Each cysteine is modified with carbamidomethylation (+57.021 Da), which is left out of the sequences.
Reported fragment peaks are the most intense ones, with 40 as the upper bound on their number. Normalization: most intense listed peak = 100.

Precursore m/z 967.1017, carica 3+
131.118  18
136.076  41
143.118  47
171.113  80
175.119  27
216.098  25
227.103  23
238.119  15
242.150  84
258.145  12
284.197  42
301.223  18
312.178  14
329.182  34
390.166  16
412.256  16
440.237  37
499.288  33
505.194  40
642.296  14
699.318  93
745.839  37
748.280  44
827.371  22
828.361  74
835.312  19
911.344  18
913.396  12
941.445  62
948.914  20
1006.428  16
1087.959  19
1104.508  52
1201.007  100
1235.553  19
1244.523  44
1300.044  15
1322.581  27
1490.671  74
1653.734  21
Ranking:
1. AVLQSPEYDAGDYPASMYLEGSDQHR: 0.99
Chemical formula: C125H183N33O45S | Calculated mass: 2898.2767 Da | Precursor error: +2.3 ppm | Cleavages seen: 20 of 25 | Source protein: Isoleucine--tRNA ligase (ileS, A0AA86E1M9) | Species: Sulfurospirillum multivorans | Observed mass: 2898.283 Da | Order not fixed by the main ion series: A1-V2, P6-E7, G11-D12, P14-A15, S22-D23
What each peak is: 1201.007 y21++, 699.318 y6+, 242.150 internal LQ, 171.113 b2+, 1490.671 y13+, 828.361 y7+, 941.445 y8+, 1104.508 y9+, 143.118 a2+, 1244.523 y22++, 284.197 b3+, 136.076 immonium Y, 505.194 internal PEYD, 745.839 y13++, 440.237 y3+, 329.182 internal LQS, 499.288 b5+, 1322.581 y11+, 175.119 y1+, 216.098 internal QS, 227.103 internal PE, 827.371 y14++, 1653.734 y14+, 948.914 y17++, 1087.959 y19++, 1235.553 y10+, 412.256 b4+, 390.166 internal PEY, 1006.428 y18++, 1300.044 y23-NH3++, 642.296 y5+, 312.178 y2+, 913.396 y16++

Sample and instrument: Organisms in this study: Sulfurospirillum multivorans and Sulfurospirillum cavolei NBRC 109482. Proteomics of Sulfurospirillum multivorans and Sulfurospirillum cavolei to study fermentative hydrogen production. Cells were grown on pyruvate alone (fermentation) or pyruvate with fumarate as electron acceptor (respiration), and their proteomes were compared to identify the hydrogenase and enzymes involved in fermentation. Recorded for this sample: material: cells; extract: crude extract, short SDS gel cleanup. The protease here was trypsin. Mass spectrometer Orbitrap Fusion, fragmentation HCD.